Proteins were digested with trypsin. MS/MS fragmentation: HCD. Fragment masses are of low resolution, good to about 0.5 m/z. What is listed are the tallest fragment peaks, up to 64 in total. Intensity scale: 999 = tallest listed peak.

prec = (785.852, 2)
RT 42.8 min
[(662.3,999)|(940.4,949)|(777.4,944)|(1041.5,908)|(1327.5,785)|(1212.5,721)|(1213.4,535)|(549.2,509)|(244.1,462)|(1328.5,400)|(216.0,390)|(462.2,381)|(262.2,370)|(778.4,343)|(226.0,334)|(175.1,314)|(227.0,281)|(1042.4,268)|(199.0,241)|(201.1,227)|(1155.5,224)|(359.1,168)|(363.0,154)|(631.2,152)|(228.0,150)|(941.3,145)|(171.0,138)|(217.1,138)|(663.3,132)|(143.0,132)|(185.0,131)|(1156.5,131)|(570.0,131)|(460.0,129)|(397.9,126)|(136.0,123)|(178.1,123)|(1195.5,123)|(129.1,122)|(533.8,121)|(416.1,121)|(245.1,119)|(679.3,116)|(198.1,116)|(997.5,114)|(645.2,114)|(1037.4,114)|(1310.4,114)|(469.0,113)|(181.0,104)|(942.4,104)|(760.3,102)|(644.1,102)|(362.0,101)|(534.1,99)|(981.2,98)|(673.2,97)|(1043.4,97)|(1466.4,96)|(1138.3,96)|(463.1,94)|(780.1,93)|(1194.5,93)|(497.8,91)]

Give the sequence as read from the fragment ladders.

Neutral precursor mass: 1569.689 Da, from m/z 785.852 at charge 2+.

y series | from C-terminus | start H2O + H+ (19.018):
y1 175.1: +156.1 = R
y2 262.2: +87.1 = S
y4 462.2: +200.0 = a gap that fits A + E, or L/I + S, or T + V (order open)
y5 549.2: +87.0 = S
y6 662.3: +113.1 = L/I
y7 777.4: +115.1 = D
y8 940.4: +163.0 = Y
y9 1041.5: +101.1 = T
y10 1155.5: +114.0 = N
y11 1212.5: +57.0 = G
y12 1327.5: +115.0 = D
Subtract the last y ion from the whole peptide (MH+): 243.2 = a gap that fits D + K/Q, or E + N, or G + W, or R + S (order open)

With a proton (1.007) as the starting point, the b ladder from the N-terminus reads:
b2 244.1: +243.1 = a gap that fits D + K/Q, or E + N, or G + W, or R + S (order open)
b3 359.1: +115.0 = D
b4 416.1: +57.0 = G
b6 631.2: +215.1 = a gap that fits K/Q + S, or N + T (order open)

These steps get as far as [243.1 Da]DGNTYDLS[200.0 Da]SR, leaving the gaps open. Each L may be isoleucine.

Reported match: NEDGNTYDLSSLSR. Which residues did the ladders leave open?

The gap of 243.1 is NE, calculated 243.086.
The gap of 200.0 is SL, calculated 200.116.
The peptide's calculated mass is 1569.691 Da.

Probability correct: 99%
Explained peaks: 175.1 [y1], 262.2 [y2], 462.2 [y4], 549.2 [y5], 662.3 [y6], 777.4 [y7], 940.4 [y8], 1041.5 [y9], 1155.5 [y10], 1212.5 [y11], 1327.5 [y12], 244.1 [b2], 359.1 [b3], 416.1 [b4], 631.2 [b6], 760.3 [y7-NH3], 1194.5 [y11-H2O], 1195.5 [y11-NH3], 226.0 [b2-H2O], 216.0 [a2], 136.0 [immonium Y], 463.1 [y4 13C], 663.3 [y6 13C], 778.4 [y7 13C], 941.3 [y8 13C], 1042.4 [y9 13C], 1156.5 [y10 13C], 1213.4 [y11 13C], 1328.5 [y12 13C]